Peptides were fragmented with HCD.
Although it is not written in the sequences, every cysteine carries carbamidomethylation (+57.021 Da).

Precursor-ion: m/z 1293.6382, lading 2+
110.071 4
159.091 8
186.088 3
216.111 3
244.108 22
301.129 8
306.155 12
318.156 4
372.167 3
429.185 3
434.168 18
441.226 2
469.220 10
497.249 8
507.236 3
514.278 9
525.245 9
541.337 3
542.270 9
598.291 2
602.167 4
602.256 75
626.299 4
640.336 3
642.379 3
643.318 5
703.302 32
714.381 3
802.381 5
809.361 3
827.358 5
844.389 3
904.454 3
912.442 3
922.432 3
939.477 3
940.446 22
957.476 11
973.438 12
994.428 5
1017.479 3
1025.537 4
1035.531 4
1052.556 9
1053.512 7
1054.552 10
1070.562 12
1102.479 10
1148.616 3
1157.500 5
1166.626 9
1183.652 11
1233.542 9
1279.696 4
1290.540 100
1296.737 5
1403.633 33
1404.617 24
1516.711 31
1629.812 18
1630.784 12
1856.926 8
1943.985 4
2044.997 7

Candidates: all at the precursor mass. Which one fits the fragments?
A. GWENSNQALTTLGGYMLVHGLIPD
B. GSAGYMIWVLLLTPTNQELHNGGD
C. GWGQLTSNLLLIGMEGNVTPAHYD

Option: C; peptide: GWGQLTSNLLLIGMEGNVTPAHYD.

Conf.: 99%
Peak annotations:
110.071: imm. H
159.091: imm. W
186.088: GQ internal
216.111: a2
244.108: b2
301.129: b3
306.155: PAH internal
372.167: WGQ internal
429.185: b4
434.168: y3
469.220: PAHY internal
514.278: a5
525.245: b5-NH3
542.270: b5
602.256: y5
626.299: b6-NH3
643.318: b6
703.302: y6
802.381: y7
827.358: b8-NH3
844.389: b8
939.477: b9-H2O
940.446: b9-NH3
957.476: b9
973.438: y9
1052.556: b10-H2O
1070.562: b10
1102.479: y10
1166.626: b11-NH3
1183.652: b11
1233.542: y11
1279.696: b12-NH3
1290.540: y12
1296.737: b12
1403.633: y13
1516.711: y14
1629.812: y15
1856.926: y17
1943.985: y18
2044.997: y19